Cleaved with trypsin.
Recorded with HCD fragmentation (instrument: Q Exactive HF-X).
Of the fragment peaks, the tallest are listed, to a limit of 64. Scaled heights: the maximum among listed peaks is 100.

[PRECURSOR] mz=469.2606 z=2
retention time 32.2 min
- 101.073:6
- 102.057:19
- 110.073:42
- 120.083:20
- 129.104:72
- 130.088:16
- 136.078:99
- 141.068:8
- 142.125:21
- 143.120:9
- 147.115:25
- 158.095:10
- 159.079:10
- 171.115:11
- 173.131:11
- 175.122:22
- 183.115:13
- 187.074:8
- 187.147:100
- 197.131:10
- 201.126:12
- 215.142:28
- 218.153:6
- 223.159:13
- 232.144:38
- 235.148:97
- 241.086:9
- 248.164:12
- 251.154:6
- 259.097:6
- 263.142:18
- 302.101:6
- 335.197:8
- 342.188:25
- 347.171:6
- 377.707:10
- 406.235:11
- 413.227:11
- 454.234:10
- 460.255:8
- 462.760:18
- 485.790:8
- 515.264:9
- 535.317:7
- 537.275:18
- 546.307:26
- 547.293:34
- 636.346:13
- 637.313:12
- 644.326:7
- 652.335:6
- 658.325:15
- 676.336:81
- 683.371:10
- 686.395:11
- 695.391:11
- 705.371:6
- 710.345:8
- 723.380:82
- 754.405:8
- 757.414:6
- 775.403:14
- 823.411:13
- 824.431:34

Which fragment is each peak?
- 129.10: y1-18
- 130.09: y1-17
- 147.12: y1
- 187.15: a2
- 197.13: b2-18
- 215.14: b2
- 248.16: y2
- 406.24: y4
- 460.26: precursor-18^2+
- 537.28: y5
- 636.35: y6
- 705.37: y7-18
- 723.38: y7
- 824.43: y8

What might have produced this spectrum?
ITSVMSATK
Probability correct: 99%

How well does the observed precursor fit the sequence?
Theoretical m/z = 469.2548, thus error = +12.4 ppm.